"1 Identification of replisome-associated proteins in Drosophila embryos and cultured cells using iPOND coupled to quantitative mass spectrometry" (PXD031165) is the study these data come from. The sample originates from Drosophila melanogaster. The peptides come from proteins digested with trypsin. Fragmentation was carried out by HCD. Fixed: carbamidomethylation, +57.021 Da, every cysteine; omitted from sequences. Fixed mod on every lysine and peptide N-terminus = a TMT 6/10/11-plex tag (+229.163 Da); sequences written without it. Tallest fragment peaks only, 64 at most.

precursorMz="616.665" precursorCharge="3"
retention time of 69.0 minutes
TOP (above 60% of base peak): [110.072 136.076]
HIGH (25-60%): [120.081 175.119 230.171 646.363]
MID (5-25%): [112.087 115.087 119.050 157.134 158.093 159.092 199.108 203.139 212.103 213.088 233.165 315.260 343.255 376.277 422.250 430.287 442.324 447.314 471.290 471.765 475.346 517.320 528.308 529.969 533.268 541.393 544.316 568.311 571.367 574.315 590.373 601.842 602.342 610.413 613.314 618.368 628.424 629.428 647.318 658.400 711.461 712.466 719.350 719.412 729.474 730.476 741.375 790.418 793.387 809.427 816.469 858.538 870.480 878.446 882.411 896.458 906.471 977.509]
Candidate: DREQLAIFLRDDQ [highly likely]
Modifications: only the fixed ones
Monoisotopic mass: 1846.9740 Da
Matched intensity: 20%
Backbone bonds with an ion: 4 of 12
Residues whose order the peaks leave open: D1-L5, L9-Q13
Peak identities: y6 at 793.387; y7 at 906.471; y8 at 977.509; b6^2 at 471.765; b7^2 at 528.308; b8^2 at 601.842; b3-NH3 at 613.314; b4-NH3 at 741.375; a3 at 602.342; imm. R-NH3 at 112.087; imm. F at 120.081; cleaved tag at 230.171